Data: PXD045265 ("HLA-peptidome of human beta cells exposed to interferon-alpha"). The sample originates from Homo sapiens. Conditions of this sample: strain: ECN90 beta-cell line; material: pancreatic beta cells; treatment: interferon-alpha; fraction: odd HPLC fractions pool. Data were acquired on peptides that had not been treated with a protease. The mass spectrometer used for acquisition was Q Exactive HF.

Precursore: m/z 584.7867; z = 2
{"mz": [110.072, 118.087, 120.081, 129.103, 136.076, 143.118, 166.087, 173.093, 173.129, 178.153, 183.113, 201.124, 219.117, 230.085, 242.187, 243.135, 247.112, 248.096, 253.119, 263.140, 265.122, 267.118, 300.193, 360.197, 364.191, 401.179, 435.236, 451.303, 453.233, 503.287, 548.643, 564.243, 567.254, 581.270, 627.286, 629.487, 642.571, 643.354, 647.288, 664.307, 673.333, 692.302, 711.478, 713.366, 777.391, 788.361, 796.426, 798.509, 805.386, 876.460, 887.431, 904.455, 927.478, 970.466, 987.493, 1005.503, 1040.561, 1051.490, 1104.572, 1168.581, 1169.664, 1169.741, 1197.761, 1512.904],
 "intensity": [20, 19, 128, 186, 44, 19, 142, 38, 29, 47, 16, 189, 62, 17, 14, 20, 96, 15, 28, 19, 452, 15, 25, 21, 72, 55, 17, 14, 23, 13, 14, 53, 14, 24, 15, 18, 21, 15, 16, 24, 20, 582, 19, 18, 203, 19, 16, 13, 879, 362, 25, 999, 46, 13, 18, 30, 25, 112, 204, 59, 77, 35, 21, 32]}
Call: REDYQLVM(+15.99)V - almost certain
Modified residues: oxidation on M8 | Molecular formula: C50H81N13O17S | Theoretical neutral mass: 1167.5594 Da | Mass error: -0.5 ppm | Intensity explained: 72% | Cleavages seen: 6 of 8 | Protein: E3 ubiquitin-protein ligase RNF213 (RNF213, Q63HN8) | Position in protein: 1921-1929 | Taxon: Homo sapiens
Fragment matches:
118.087	y1
136.076	imm Y
201.124	y2-CH4SO
247.112	y2-H2O
265.122	y2
300.193	y3-CH4SO
360.197	int. LVM(+15.99)
364.191	y3
401.179	b3
564.243	b4
664.307	a5
692.302	b5
777.391	a6
788.361	b6-NH3
805.386	b6
876.460	a7
887.431	b7-NH3
904.455	b7
987.493	b8-CH4SO
1051.490	b8